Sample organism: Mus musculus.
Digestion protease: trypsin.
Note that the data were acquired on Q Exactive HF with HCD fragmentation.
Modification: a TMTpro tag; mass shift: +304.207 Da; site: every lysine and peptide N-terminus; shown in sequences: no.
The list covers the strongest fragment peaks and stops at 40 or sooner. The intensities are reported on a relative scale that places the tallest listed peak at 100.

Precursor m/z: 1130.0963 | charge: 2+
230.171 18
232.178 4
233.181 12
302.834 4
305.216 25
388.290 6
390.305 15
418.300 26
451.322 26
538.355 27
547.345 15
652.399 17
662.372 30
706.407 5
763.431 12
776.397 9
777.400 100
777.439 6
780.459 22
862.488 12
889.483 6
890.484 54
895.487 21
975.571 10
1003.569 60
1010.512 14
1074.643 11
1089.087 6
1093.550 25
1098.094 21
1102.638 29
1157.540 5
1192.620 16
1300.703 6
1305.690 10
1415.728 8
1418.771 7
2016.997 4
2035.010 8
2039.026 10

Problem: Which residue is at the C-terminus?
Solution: Residue: lysine (K).

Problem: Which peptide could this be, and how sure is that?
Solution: LEDDILVM[+15.9949]DDQNSK
Certainty: 0.99

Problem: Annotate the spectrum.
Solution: [(305.216, "intact tag"), (390.305, "a1"), (418.300, "b1"), (451.322, "y1"), (538.355, "y2"), (547.345, "b2"), (652.399, "y3"), (662.372, "b3"), (763.431, "y4-NH3"), (777.400, "b4"), (780.459, "y4"), (862.488, "a5"), (890.484, "b5"), (895.487, "y5"), (975.571, "a6"), (1003.569, "b6"), (1010.512, "y6"), (1074.643, "a7"), (1093.550, "y7-CH4SO"), (1098.094, "prec-CH4SO++"), (1102.638, "b7"), (1157.540, "y7"), (1192.620, "y8-CH4SO"), (1300.703, "b9-CH4SO"), (1415.728, "b10-CH4SO")]

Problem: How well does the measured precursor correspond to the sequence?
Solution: The error is +8.1 ppm, given a calculated m/z of 1130.0871.